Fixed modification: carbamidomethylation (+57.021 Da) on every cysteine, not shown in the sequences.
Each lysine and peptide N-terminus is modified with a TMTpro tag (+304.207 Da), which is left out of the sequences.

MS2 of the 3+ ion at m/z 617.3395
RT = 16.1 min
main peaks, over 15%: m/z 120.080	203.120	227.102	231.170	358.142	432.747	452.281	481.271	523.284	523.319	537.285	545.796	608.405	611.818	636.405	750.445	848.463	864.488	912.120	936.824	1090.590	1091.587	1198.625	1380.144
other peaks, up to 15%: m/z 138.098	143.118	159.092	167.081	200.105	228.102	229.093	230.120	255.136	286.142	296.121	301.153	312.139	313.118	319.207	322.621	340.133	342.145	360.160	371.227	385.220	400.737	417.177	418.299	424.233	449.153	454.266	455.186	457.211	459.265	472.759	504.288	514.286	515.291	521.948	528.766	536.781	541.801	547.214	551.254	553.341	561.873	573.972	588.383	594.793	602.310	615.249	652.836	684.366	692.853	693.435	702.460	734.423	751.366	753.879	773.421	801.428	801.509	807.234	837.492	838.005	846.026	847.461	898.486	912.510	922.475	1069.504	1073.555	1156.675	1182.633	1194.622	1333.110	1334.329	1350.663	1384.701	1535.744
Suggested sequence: FALNNPEMVEGLVL
Confidence: 0.99
Modified residues: only the fixed ones; Mass error: -0.7 ppm; Share of listed intensity explained: 34%; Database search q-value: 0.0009; Specificity: one end was not made by the enzyme; Order taken from the database: P6-E7, M8-L12, V13-L14
Assigned peaks: 120.08 imm F | 231.17 y2+ | 340.13 internal-PEM-H2O | 342.15 internal-EMV-H2O | 358.14 internal-PEM | 360.16 internal-EMV | 417.18 internal-MVEG | 452.28 b1+ | 455.19 internal-NNPE | 457.21 internal-PEMV | 523.32 b2+ | 608.41 a3+ | 636.41 b3+ | 750.45 b4+ | 847.46 b5-NH3+ | 864.49 b5+ | 1073.56 b7-NH3+ | 1090.59 b7+ | 1091.59 b7+ iso1

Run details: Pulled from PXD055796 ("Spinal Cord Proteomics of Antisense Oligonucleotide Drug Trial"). Species of origin: Homo sapiens. The proteins underwent trypsin digestion. Instrument used: Orbitrap Astral. Fragmentation used: HCD.